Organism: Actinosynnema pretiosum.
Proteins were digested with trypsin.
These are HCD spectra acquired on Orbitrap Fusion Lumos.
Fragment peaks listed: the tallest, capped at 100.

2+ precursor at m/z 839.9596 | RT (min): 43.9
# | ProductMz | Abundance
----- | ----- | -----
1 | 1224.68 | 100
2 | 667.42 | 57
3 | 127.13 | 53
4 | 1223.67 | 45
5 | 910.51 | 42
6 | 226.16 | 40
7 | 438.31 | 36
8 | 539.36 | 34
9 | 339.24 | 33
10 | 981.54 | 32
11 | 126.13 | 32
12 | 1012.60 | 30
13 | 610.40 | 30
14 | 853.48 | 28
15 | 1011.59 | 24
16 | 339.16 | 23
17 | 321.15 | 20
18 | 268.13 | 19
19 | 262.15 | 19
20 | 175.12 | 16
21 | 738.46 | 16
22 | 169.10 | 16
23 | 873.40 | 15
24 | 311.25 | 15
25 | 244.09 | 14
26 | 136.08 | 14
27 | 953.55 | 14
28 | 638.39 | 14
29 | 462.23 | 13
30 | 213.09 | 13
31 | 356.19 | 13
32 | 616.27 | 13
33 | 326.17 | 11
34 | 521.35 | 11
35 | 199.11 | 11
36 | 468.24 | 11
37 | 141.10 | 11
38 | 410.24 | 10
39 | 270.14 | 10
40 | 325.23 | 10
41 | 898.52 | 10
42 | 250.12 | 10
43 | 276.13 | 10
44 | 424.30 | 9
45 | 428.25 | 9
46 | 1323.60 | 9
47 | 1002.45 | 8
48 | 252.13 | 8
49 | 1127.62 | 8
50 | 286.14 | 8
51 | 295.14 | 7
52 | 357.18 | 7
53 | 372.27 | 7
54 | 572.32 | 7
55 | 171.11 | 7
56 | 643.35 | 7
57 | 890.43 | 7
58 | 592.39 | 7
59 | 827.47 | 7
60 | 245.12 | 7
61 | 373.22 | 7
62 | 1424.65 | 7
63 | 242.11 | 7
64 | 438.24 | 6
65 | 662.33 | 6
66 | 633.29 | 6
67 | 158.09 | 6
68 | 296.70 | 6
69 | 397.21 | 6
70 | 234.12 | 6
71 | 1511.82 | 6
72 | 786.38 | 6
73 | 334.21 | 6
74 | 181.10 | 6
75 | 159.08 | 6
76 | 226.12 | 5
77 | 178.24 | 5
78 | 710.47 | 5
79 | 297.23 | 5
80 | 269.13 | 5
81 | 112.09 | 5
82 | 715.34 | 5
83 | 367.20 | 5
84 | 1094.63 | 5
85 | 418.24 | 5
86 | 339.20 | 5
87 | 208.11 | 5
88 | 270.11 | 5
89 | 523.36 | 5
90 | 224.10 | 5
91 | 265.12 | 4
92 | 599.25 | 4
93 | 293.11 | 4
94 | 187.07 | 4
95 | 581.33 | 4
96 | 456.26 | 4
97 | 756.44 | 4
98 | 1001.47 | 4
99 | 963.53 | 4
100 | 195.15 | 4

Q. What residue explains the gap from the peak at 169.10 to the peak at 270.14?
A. A residue mass of 101.05, that of threonine (T), matches the observed gap of 101.04.

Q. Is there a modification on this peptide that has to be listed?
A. None.

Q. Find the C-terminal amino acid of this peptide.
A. The residue is arginine (R).

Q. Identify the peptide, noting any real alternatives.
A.
1. APTSVPDLAALAGAAPTR - 0.99

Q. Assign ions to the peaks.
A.
175.12 → y1
373.22 → y3
572.32 → y6
643.35 → y7
756.44 → y8
827.47 → y9
898.52 → y10
1011.59 → y11
1223.67 → y13
169.10 → b2
270.14 → b3
357.18 → b4
158.09 → y1-NH3
356.19 → y3-NH3
252.13 → b3-H2O
339.16 → b4-H2O
438.24 → b5-H2O
141.10 → a2
112.09 → imm R-NH3
1012.60 → y11 13C

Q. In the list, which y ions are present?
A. y1, y3, y6, y7, y8, y9, y10, y11 and y13.

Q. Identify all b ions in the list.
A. b2, b3 and b4.

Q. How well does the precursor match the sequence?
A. The m/z calculates to 839.9598, so the error is -0.2 ppm.

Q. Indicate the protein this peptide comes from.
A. O-methyltransferase family 2 (KCV87_04075, A0A1U9Y7P9), residues 48 to 65.